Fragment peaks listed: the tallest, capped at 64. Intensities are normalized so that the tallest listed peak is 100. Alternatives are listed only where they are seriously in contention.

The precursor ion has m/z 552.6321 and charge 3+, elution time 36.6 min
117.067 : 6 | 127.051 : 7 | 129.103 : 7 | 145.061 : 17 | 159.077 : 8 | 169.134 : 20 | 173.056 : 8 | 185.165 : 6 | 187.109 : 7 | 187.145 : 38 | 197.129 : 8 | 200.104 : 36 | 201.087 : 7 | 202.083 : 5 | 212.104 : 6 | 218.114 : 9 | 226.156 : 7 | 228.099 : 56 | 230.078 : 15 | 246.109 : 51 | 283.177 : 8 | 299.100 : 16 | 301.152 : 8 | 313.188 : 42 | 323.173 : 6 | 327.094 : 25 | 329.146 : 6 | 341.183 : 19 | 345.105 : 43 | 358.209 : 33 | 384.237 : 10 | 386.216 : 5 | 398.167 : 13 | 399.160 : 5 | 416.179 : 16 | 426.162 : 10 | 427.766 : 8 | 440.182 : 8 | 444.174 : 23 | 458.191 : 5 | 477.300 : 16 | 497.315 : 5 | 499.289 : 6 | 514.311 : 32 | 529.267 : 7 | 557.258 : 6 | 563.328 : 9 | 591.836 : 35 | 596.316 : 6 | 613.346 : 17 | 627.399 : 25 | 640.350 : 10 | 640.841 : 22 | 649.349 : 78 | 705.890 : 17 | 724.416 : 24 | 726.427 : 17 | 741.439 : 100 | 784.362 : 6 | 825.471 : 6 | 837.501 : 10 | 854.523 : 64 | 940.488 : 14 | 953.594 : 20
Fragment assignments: 358.209 = y3 +PNK, 514.311 = y4 +R, 627.399 = y5 +L, 741.439 = y6 +N, 854.523 = y7 +I, 427.766 = y7^2, 953.594 = y8 +V, 477.300 = y8^2, 563.328 = y10^2 +GD, 591.836 = y11^2 +G, 649.349 = y12^2 +N[+0.9840], 705.890 = y13^2 +L, 145.061 = b2 +SG, 246.109 = b3 +T, 129.103 = y1-H2O, 724.416 = y6-NH3, 837.501 = y7-NH3, 640.350 = y12-H2O^2, 127.051 = b2-H2O, 228.099 = b3-H2O, 341.183 = b4-H2O, 640.841 = b13-H2O^2, 117.067 = a2, 218.114 = a3, 159.077 = internal GT, 173.056 = internal N[+0.9840]G, 212.104 = internal PN, 230.078 = internal N[+0.9840]GG, 329.146 = internal GGDV, 345.105 = internal N[+0.9840]GGD, 384.237 = internal NLR
Candidates, best first:
- SGTLN[+0.9840]GGDVINLRPNK - very strong, 99%
Molecular formula: C69H118N22O25; Calculated monoisotopic mass: 1654.8638 Da; Mass error: +6.4 ppm; Backbone bonds with an ion: 11 of 15; Protein's organism: Homo sapiens; Observed mass: 1654.874 Da

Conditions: Sampled organism(s): Homo sapiens. Precursor fragmentation: HCD.